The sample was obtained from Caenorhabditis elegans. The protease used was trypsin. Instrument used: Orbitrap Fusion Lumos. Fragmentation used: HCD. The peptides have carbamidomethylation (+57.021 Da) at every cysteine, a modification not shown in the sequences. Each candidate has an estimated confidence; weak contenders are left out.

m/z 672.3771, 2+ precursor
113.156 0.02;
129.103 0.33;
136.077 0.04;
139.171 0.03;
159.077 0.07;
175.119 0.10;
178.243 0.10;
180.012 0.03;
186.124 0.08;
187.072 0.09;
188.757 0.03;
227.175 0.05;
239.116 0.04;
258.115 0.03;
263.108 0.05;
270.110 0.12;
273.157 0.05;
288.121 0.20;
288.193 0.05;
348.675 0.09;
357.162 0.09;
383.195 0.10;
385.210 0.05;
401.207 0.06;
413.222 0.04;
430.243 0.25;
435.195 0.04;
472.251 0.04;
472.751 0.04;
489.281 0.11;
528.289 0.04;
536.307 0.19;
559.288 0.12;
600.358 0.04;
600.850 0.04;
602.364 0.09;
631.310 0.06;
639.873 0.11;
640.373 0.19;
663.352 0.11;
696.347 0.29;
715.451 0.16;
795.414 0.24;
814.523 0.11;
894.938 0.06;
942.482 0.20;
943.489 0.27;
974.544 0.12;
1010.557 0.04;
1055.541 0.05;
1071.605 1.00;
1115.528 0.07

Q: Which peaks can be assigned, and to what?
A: y1+ = 175.119, y4+ = 489.281, y5+ = 602.364, y6+ = 715.451, y7+ = 814.523, y8+ = 974.544, y9+ = 1071.605, y9++ = 536.307, y10++ = 600.358, b3+ = 273.157, y4-NH3+ = 472.251, int PCV = 357.162

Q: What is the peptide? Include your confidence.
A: SGKPCVIISLNR - 99%
Looks chimeric with: DATLFVHEPASR (2+, m/z 671.84): b2+ = 187.072, b3+ = 288.121, b4+ = 401.207, y4+ = 430.243, y5+ = 559.288, y6+ = 696.347, y7+ = 795.414, y8+ = 942.482